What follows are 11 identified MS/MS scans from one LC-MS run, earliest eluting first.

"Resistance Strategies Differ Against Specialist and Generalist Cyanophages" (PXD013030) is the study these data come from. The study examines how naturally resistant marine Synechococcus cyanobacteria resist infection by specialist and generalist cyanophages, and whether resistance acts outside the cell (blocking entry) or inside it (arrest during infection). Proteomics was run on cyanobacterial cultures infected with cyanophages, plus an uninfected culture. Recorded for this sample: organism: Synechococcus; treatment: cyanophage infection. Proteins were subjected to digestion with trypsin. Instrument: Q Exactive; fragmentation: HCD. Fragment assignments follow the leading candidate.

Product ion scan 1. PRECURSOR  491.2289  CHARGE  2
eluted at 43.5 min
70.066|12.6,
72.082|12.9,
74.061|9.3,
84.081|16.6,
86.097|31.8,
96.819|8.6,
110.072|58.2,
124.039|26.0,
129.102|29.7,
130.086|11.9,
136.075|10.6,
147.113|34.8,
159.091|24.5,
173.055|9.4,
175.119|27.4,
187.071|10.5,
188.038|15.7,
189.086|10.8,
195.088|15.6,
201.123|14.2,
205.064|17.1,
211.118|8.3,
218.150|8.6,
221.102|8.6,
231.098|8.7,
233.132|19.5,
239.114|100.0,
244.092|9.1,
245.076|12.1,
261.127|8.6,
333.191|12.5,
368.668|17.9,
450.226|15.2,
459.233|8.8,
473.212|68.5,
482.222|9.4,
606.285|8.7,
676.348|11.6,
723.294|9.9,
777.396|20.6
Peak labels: 147.113 (y1); 676.348 (y6); 777.396 (y7); 205.064 (b2); 129.102 (y1-H2O); 130.086 (y1-NH3); 459.233 (parent-CH4SO++); 482.222 (parent-H2O++); 72.082 (Imm-V); 74.061 (Imm-T); 84.081 (Imm-K-NH3)
Call: GM[+15.9949]TTEEAVK, 90%
Elemental formula: C39H68N10O17S
Error: -5.3 ppm
Intensity explained: 24%
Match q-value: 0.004

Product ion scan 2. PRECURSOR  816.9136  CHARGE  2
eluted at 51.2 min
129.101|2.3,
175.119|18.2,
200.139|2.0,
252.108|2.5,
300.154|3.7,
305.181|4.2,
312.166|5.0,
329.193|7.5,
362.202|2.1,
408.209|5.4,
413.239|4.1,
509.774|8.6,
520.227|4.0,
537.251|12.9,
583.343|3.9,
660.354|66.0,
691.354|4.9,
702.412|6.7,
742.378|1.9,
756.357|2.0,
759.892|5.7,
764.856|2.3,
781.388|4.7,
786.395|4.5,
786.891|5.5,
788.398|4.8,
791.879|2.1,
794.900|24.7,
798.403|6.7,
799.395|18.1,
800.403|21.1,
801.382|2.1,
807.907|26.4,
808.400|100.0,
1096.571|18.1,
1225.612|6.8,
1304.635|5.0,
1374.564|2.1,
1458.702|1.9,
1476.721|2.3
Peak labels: 175.119 (y1); 329.193 (y3); 742.378 (y8); 1096.571 (y12); 1225.612 (y13); 691.354 (y14++); 759.892 (y15++); 252.108 (b2); 408.209 (b3); 537.251 (b4); 1304.635 (b13); 1458.702 (b15); 312.166 (y3-NH3); 520.227 (b4-NH3); 807.907 (parent-H2O++); 808.400 (parent-NH3++); 300.154 (internal TTP)
Call: NHREPGSIGPGTTPGR, 90%
Elemental formula: C67H109N25O23
Error: -0.1 ppm
Intensity explained: 53%
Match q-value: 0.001

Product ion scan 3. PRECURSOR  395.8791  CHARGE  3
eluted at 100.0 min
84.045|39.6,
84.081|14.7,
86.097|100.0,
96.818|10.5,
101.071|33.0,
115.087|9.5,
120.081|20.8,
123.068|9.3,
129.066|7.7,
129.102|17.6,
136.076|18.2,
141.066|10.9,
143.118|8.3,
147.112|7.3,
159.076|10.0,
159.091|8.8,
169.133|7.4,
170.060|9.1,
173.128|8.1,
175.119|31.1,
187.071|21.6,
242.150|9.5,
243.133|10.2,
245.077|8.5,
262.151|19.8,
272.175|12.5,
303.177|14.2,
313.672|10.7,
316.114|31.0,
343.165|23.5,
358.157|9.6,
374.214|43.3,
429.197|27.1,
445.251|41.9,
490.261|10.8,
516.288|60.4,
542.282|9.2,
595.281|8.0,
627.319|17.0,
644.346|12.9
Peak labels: 175.119 (y1); 303.177 (y2); 374.214 (y3); 445.251 (y4); 516.288 (y5); 644.346 (y6); 187.071 (b2); 316.114 (b3); 429.197 (b4); 542.282 (b5); 627.319 (y6-NH3); 159.076 (a2); 242.150 (internal LQ); 243.133 (internal EL); 245.077 (internal DE); 84.045 (Imm-E-H2O); 86.097 (Imm-L/I); 101.071 (Imm-Q)
Call: ADELLQAAAQR, 99%
Elemental formula: C49H84N16O18
Error: +0.4 ppm
Intensity explained: 66%
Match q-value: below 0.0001

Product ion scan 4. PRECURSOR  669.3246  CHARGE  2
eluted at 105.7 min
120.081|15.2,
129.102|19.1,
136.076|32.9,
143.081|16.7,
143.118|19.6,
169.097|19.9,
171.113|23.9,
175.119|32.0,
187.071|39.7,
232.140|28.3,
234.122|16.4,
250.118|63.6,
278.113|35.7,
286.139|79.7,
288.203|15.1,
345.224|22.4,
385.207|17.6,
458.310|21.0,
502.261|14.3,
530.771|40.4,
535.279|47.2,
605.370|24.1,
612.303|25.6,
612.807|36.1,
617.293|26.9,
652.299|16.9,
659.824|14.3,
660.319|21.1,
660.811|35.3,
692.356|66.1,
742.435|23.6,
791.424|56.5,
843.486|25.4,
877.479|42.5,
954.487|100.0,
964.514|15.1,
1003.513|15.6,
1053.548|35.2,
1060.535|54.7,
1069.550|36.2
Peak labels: 175.119 (y1); 232.140 (y2); 345.224 (y3); 458.310 (y4); 742.435 (y6); 843.486 (y7); 1003.513 (y8); 502.261 (y8++); 1060.535 (y9); 530.771 (y9++); 612.303 (y10++); 278.113 (b2); 250.118 (a2); 660.319 (parent-H2O++); 660.811 (parent-NH3++); 143.118 (internal IG-CO); 171.113 (internal IG); 120.081 (Imm-F); 136.076 (Imm-Y); 612.807 (y10++ isotope)
Call: NYGC[+57.0215]THFIIGR, 99%
Elemental formula: C59H88N18O16S
Error: +0.0 ppm
Intensity explained: 45%
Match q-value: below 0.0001

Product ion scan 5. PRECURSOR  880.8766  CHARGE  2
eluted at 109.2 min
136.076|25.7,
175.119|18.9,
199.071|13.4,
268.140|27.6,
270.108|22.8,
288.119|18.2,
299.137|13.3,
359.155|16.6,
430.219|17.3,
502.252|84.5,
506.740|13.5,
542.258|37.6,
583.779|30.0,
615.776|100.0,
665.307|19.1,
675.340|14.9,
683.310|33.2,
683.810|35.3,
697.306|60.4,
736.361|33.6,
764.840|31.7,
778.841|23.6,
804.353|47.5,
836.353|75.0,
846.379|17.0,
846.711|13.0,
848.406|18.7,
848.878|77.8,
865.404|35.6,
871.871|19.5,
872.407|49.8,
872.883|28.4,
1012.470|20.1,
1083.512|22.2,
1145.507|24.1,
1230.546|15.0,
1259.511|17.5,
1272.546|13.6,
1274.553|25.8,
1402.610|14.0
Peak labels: 1259.511 (y10); 268.140 (b2); 502.252 (b4); 736.361 (b6); 865.404 (b7); 1012.470 (b8); 506.740 (b8++); 1083.512 (b9); 542.258 (b9++); 1230.546 (b10); 615.776 (b10++); 697.306 (b11++); 778.841 (b12++); 836.353 (b13++); 848.878 (parent-CH4SO++); 871.871 (parent-H2O++); 136.076 (Imm-Y)
Call: [-17.0265]-QRPHPHEFAM[+15.9949]YYDA, 99%
Elemental formula: C80H105N21O23S
Error: -1.5 ppm
Intensity explained: 56%
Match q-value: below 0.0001

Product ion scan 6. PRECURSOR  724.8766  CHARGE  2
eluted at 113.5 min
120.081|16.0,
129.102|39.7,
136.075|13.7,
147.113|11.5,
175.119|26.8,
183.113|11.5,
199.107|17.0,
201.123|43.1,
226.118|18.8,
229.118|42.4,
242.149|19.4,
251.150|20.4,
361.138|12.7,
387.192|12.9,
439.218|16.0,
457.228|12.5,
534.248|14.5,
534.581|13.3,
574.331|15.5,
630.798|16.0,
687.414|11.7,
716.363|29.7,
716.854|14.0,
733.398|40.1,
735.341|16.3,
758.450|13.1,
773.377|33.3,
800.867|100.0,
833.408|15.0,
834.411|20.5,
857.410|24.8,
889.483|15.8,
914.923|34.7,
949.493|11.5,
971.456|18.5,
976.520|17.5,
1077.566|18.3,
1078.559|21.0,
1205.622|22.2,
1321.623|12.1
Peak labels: 175.119 (y1); 733.398 (y6); 889.483 (y8); 976.520 (y9); 1077.566 (y10); 1205.622 (y12); 716.363 (b8); 226.118 (b2-H2O); 120.081 (Imm-F)
Call: DKGATSGVPFNLSR, 90%
Elemental formula: C62H101N19O21
Error: -2.3 ppm
Intensity explained: 23%
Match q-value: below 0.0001

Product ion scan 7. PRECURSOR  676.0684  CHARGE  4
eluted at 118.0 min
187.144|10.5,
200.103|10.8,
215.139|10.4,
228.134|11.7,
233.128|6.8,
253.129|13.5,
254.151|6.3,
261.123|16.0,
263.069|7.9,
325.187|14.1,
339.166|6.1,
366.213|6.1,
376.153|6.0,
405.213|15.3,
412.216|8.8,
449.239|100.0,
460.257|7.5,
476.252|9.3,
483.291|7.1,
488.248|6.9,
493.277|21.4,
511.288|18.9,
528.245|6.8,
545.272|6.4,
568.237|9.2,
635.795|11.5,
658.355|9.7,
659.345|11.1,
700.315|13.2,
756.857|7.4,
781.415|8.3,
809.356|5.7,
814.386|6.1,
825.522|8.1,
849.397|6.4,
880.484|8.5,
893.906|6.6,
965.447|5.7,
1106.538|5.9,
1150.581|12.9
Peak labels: 965.447 (y9); 635.795 (y12++); 700.315 (y13++); 756.857 (y14++); 849.397 (y16++); 263.069 (b2); 376.153 (b3)
Call: M[+15.9949]DLSKPSTQANLESAFGGESM[+15.9949]ANRK, 90%
Elemental formula: C110H181N33O42S2
Error: -1.4 ppm
Intensity explained: 12%
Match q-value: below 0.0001

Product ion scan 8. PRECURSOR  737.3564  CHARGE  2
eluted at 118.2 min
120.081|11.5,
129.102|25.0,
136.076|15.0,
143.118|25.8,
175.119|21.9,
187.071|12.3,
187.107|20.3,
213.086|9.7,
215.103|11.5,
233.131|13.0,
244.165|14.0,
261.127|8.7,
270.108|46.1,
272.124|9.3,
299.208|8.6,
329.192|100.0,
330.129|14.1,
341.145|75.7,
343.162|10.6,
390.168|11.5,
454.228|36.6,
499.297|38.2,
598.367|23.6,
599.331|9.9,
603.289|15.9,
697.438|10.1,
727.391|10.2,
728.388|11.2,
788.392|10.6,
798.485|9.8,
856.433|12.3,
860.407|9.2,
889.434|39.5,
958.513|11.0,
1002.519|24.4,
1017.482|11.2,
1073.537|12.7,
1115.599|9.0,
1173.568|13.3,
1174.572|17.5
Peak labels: 175.119 (y1); 329.192 (y3); 499.297 (y5); 598.367 (y6); 697.438 (y7); 798.485 (y8); 958.513 (y9); 1073.537 (y10); 215.103 (b2); 330.129 (b3); 187.107 (a2)
Call: DVDADC[+57.0215]TVVGIPGR, 99%
Elemental formula: C60H100N18O23S
Error: +3.6 ppm
Intensity explained: 34%
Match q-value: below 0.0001

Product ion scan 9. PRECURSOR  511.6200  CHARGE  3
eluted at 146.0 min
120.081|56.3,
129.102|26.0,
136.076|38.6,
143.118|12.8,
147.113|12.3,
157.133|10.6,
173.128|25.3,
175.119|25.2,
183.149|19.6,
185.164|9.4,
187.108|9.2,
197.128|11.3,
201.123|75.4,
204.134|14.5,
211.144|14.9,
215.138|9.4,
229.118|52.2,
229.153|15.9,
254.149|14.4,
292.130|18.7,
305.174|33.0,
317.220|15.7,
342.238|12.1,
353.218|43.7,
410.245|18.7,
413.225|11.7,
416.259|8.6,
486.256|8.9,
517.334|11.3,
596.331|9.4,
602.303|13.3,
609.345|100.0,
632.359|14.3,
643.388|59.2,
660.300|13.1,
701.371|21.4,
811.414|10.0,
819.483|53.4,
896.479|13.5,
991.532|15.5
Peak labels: 175.119 (y1); 413.225 (y3); 609.345 (y5); 305.174 (y5++); 819.483 (y7); 410.245 (y7++); 991.532 (y9); 596.331 (y11++); 229.118 (b2); 811.414 (b8); 201.123 (a2); 183.149 (internal PL-CO); 197.128 (internal PV); 211.144 (internal PL)
Call: VELSLGDPLPVHTR, 99%
Elemental formula: C68H113N19O21
Error: +1.5 ppm
Intensity explained: 47%
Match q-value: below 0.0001

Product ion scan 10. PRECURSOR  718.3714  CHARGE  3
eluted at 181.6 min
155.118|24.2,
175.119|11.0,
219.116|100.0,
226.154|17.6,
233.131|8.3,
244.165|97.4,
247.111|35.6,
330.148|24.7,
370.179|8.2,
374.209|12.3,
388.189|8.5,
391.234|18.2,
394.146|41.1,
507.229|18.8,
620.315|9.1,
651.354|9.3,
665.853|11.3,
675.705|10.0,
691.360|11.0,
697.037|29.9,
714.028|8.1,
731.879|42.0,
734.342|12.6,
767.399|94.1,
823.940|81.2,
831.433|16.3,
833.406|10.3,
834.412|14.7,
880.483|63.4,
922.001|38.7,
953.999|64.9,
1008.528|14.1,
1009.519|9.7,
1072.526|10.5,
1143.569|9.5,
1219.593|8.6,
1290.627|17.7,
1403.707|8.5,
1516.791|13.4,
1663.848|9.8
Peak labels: 244.165 (y2); 391.234 (y3); 731.879 (y13++); 767.399 (y14++); 823.940 (y15++); 880.483 (y16++); 953.999 (y17++); 247.111 (b2); 394.146 (b3); 507.229 (b4); 620.315 (b5); 226.154 (y2-H2O); 374.209 (y3-NH3); 922.001 (y17-CH4SO++); 330.148 (b3-CH4SO); 219.116 (a2); 697.037 (parent-CH4SO+++)
Call: M[+15.9949]VM[+15.9949]LLAGEESIRDTIAFPK, 90%
Elemental formula: C94H157N23O30S2
Error: +0.7 ppm
Intensity explained: 75%
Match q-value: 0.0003

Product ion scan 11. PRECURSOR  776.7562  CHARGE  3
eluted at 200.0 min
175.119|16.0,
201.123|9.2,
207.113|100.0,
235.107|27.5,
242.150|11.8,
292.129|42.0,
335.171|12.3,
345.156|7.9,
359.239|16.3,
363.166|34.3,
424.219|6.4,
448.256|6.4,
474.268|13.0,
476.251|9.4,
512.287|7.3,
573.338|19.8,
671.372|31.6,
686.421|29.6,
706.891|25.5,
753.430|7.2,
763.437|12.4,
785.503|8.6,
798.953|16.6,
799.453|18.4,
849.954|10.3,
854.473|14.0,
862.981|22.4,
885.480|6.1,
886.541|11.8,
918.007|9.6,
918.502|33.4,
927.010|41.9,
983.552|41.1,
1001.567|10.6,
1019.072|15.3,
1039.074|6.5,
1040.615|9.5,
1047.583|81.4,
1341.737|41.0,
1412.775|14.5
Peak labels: 175.119 (y1); 359.239 (y3); 474.268 (y4); 573.338 (y5); 686.421 (y6); 886.541 (y8); 1001.567 (y9); 1341.737 (y12); 671.372 (y12++); 1412.775 (y13); 706.891 (y13++); 763.437 (y14++); 798.953 (y15++); 862.981 (y16++); 927.010 (y17++); 983.552 (y18++); 1019.072 (y19++); 1047.583 (y20++); 235.107 (b2); 292.129 (b3); 363.166 (b4); 476.251 (b5); 854.473 (y16-NH3++); 918.007 (y17-H2O++); 918.502 (y17-NH3++); 1039.074 (y20-NH3++); 345.156 (b4-H2O); 207.113 (a2); 335.171 (a4); 448.256 (a5); 201.123 (internal TV); 242.150 (internal IQ); 799.453 (y15++ isotope)
Call: SFGAIQQALAPDKDTVLVDALR, 99%
Elemental formula: C103H170N28O33
Error: -0.7 ppm
Intensity explained: 94%
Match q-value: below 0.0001